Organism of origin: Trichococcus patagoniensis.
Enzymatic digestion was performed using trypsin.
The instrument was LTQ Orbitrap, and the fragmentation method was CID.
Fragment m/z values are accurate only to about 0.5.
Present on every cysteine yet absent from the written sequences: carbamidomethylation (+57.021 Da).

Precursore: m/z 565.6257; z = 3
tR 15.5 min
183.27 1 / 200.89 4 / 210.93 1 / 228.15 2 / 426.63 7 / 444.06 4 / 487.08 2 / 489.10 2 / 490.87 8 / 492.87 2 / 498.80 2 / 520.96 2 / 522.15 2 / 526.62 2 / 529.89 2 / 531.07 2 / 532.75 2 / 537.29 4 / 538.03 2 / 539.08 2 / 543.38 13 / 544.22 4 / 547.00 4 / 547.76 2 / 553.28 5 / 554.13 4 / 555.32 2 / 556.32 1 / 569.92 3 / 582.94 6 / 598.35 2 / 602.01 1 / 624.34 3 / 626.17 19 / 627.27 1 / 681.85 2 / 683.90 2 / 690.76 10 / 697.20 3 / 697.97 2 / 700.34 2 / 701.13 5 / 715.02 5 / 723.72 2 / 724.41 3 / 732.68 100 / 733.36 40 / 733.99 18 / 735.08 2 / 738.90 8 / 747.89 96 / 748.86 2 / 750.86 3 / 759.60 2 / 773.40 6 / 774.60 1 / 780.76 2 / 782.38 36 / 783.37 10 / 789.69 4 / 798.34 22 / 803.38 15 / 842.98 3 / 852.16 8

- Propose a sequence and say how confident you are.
  VTNESAIKPEYTGTGK [99%]

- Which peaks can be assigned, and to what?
  - b2, 200.89
- y8²⁺, 426.63
- b4, 444.06
- y9²⁺, 490.87
- y10²⁺, 547.00
- y6 or y12²⁺, 626.17
- y13²⁺, 690.76
- b7-H2O, 697.20
- b7, 715.02
- y14-H2O²⁺, 738.90
- y14²⁺, 747.89
- y15²⁺, 798.34
- y8, 852.16

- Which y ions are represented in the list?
  y8, y9, y10, y13, y14 and y15.

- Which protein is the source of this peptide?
  Uncharacterized protein (AIM24 family) (C8U37_11827, A0A2T5IEH8), residues 98 to 113.